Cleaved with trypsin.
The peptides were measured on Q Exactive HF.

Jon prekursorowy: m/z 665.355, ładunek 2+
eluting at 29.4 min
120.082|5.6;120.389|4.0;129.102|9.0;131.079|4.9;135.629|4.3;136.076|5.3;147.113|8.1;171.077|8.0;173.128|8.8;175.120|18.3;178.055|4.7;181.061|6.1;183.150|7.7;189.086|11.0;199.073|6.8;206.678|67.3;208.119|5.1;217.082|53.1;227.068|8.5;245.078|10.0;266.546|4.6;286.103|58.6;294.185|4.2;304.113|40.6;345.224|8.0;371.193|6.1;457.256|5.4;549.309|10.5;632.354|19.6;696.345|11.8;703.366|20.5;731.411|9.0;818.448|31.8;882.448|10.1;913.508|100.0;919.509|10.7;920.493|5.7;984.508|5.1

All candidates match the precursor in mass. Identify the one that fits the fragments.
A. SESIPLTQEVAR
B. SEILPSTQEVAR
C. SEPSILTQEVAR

A, that is, SESIPLTQEVAR. Compare the matched b and y ions: 7 for A, 4 for B and 4 for C.

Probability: 0.99
Fragment ions: 175.120 -> y1, 345.224 -> y3, 703.366 -> y6, 913.508 -> y8, 457.256 -> y8^2, 217.082 -> b2, 304.113 -> b3, 199.073 -> b2-H2O, 286.103 -> b3-H2O, 189.086 -> a2